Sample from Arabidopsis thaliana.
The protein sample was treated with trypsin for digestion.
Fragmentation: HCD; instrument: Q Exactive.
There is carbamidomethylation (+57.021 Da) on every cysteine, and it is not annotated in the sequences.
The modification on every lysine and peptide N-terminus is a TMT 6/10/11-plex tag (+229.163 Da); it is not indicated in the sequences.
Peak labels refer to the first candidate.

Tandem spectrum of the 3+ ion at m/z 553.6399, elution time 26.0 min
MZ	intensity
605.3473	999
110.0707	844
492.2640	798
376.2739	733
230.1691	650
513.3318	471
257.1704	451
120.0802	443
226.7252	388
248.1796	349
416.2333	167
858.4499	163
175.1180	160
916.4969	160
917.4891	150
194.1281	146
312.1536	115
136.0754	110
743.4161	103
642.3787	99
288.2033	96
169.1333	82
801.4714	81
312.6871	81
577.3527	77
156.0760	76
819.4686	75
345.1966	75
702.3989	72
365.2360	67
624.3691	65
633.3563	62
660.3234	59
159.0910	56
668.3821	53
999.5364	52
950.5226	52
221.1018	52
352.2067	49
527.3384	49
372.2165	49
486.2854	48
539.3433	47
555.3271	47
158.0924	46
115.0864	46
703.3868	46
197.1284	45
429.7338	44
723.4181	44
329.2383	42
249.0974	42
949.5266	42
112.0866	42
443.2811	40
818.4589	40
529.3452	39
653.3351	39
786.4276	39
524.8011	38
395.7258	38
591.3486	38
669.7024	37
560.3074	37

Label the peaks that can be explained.
110.0707 imm(H), 120.0802 imm(F), 169.1333 PV-28 internal, 197.1284 PV internal, 230.1691 tag ion, 257.1704 y_2^2+, 312.1536 PVD internal, 312.6871 y_3-18^2+, 372.2165 y_4^2+, 376.2739 y_1, 429.7338 y_5^2+, 492.2640 b_2, 513.3318 y_2, 577.3527 a_3, 605.3473 b_3, 624.3691 y_3-18, 642.3787 y_3, 702.3989 b_4, 743.4161 y_4, 801.4714 b_5, 858.4499 y_5, 916.4969 b_6, 917.4891 b_6 M+1, 999.5364 b_7-18

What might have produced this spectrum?
FDLPVDTEHK
ID confidence: 0.99